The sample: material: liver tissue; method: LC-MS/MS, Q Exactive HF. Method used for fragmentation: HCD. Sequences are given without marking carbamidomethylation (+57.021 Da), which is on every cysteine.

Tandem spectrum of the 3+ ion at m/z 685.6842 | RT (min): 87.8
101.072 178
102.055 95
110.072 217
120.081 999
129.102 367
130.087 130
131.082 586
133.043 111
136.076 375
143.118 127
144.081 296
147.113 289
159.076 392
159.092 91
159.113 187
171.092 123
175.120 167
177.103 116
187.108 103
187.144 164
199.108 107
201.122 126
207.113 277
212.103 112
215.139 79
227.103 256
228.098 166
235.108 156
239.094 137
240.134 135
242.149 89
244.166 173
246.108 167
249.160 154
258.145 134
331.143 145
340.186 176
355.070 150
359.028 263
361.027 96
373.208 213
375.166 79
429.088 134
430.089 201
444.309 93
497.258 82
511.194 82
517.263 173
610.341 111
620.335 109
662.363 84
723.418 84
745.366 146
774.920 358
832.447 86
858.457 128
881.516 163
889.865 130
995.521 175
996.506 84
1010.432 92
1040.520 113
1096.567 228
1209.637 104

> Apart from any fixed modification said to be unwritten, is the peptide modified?
No reportable modification.

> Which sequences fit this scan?
SASFNPELLTHILDGSPEK
Match confidence: 0.99

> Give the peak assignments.
imm. E 102.055 | imm. H 110.072 | imm. F 120.081 | y1-H2O 129.102 | y1-NH3 130.087 | a2 131.082 | y1 147.113 | b2 159.076 | y3++ 187.108 | int(LT-CO) 187.144 | int(PE-CO) 199.108 | int(SF-CO) 207.113 | int(NP) 212.103 | int(LT) 215.139 | int(PE) 227.103 | b3-H2O 228.098 | int(SF) 235.108 | b3 246.108 | y2-H2O 258.145 | int(PEL) 340.186 | y3 373.208 | b4-H2O 375.166 | y5 517.263 | y7 745.366 | y14++ 774.920 | y8 858.457 | y9 995.521 | y10 1096.567 | y11 1209.637

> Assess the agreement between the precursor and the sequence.
Referenced to the computed m/z of 685.6846, the error is -0.6 ppm.

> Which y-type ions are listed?
y1, y3, y5, y7, y8, y9, y10, y11 and y14.

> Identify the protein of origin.
Peroxisomal acyl-coenzyme A oxidase 1 (ACOX1, Q15067), residues 11 to 29.

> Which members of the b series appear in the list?
b2 and b3.